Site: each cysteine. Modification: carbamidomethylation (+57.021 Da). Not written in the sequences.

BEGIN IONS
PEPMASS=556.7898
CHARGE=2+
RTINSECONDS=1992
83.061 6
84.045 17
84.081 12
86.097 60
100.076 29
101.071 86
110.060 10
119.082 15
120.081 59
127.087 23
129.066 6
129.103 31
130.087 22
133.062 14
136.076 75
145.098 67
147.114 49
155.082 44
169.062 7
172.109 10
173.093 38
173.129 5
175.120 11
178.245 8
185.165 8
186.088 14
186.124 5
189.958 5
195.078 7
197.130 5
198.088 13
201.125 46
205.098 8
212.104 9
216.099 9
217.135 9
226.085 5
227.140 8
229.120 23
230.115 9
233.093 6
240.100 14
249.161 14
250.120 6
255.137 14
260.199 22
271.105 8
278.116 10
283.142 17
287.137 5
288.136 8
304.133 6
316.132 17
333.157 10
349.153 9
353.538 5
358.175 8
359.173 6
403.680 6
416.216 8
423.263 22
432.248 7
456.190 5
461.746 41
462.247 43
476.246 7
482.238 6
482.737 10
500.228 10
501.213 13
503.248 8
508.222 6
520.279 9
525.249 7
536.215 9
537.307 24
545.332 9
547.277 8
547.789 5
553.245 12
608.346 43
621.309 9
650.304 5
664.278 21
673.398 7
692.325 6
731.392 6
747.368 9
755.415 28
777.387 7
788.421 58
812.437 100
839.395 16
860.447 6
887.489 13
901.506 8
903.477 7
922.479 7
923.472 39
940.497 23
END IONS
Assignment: ATQGFANYLK (secure, 99%)
Modified residues: none | Monoisotopic mass: 1111.5662 Da | Precursor mass error: -1.0 ppm | Share of listed intensity explained: 56% | Specificity: one end was not made by the enzyme | Order taken from the database: A1-T2
Fragment annotation: 84.045: imm Q-17; 84.081: imm K-17; 86.097: imm L/I; 101.071: imm Q; 120.081: imm F; 129.103: y(1)-18; 130.087: y(1)-17; 136.076: imm Y; 145.098: a(2); 147.114: y(1); 155.082: b(2)-18; 173.093: b(2); 186.088: QG internal; 205.098: GF internal; 212.104: TQ-18 internal; 230.115: TQ internal; 250.120: NY-28 internal; 260.199: y(2); 278.116: NY internal; 283.142: b(3)-18; 287.137: TQG internal; 333.157: QGF internal; 349.153: ANY internal; 358.175: b(4); 423.263: y(3); 520.279: y(4)-17; 537.307: y(4); 547.789: prec-18^2; 608.346: y(5); 755.415: y(6); 812.437: y(7); 923.472: y(8)-17; 940.497: y(8)

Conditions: In terms of species, the sample is from Prevotella intermedia ATCC 25611 = DSM 20706. Conditions of this sample: strain: ATCC 25611; medium: brain-heart infusion and tryptic soy broth with hemin, vitamin K and cysteine; time: 24 h growth. Proteins were cut into peptides with trypsin. Data were collected on Orbitrap Fusion Lumos.